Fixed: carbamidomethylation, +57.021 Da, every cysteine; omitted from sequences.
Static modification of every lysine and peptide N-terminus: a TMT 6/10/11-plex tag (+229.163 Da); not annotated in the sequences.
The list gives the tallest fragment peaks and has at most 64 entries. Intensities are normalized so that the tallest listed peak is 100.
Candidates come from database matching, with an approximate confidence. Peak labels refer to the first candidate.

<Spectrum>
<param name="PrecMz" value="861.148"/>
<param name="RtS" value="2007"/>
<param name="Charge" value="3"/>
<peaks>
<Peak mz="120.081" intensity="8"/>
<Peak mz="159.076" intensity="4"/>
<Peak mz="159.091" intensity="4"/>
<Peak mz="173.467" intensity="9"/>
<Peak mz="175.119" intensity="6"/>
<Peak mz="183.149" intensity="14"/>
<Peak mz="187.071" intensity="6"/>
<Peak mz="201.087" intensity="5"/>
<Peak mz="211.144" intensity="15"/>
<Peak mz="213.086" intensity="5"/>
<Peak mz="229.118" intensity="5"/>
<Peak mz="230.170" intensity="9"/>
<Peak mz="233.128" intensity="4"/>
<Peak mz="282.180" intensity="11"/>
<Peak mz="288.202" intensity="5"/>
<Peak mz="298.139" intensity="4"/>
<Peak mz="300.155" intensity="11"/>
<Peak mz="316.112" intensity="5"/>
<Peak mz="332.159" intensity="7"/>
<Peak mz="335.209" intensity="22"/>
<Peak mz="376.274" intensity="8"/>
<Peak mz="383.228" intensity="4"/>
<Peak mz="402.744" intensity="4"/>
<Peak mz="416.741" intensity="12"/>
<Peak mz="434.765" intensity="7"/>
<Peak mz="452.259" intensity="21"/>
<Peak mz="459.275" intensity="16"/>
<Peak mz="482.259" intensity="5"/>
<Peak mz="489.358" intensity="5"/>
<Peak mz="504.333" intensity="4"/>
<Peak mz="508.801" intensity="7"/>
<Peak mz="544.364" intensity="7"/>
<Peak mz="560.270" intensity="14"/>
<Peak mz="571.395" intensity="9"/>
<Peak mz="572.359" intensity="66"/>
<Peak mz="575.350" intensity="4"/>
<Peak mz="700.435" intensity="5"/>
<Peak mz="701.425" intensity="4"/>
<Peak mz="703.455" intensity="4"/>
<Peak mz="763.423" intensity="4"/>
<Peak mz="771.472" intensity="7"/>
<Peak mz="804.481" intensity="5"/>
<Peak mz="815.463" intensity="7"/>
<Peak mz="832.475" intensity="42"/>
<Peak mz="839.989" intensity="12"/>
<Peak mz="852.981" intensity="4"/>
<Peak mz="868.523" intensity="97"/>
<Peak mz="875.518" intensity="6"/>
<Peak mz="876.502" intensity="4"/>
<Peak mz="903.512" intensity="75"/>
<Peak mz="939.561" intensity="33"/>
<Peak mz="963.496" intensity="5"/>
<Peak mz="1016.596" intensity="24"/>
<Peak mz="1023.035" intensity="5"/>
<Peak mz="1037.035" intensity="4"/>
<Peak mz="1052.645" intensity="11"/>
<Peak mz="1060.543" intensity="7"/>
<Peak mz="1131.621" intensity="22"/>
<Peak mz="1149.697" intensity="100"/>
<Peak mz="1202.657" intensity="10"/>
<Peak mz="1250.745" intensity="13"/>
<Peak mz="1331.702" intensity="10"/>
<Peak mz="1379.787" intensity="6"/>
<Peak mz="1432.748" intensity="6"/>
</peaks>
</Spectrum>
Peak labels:
int. DA-CO 159.076
y1 175.119
int. LP-CO 183.149
int. DA 187.071
int. AE 201.087
int. LP 211.144
int. ID 229.118
cleaved tag 230.170
int. PLA 282.180
y2 288.202
int. PAE 298.139
int. AID 300.155
int. DAE 316.112
int. PYA 332.159
int. TPLA 383.228
y8++ 434.765
b2 459.275
int. PAELA 482.259
a3 544.364
int. PYAID 560.270
y5 571.395
b3 572.359
y11++ 575.350
y6 700.435
y7 771.472
a5 804.481
b5 832.475
y8 868.523
a6 875.518
b6 903.512
y9 939.561
b7 1016.596
y10 1052.645
b8 1131.621
y11 1149.697
b9 1202.657
y12 1250.745
b10 1331.702
y13 1379.787
b11 1432.748
Proposed peptide: TQLPYAIDAETPLAPAELAVLR
Assignment confidence: 0.99
Modifications: only the fixed ones; Elemental formula: C115[13C]4H194N27[15N]O35; Monoisotopic mass: 2580.4366 Da; Share of listed intensity explained: 80%; Backbone bonds with an ion: 17 of 21; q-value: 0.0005; From protein: Mitochondrial fission 1 protein (CTHT_0030000, G0S8I4); Position in protein: 2-23; Organism: Chaetomium thermophilum; Measured neutral mass: 2580.422 Da; Residues whose order the peaks leave open: T1-Q2, P4-Y5, L18-V20

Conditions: Source species: Thermochaetoides thermophila. The sample: strain: CGMCC 3.17990; material: mycelium; medium: CCM medium; time: 3 days growth; temperature: 30, 50 and 55 °C mixed in one TMT set; fraction: 5. Enzyme: trypsin. Fragmentation: HCD; instrument: Q Exactive Plus.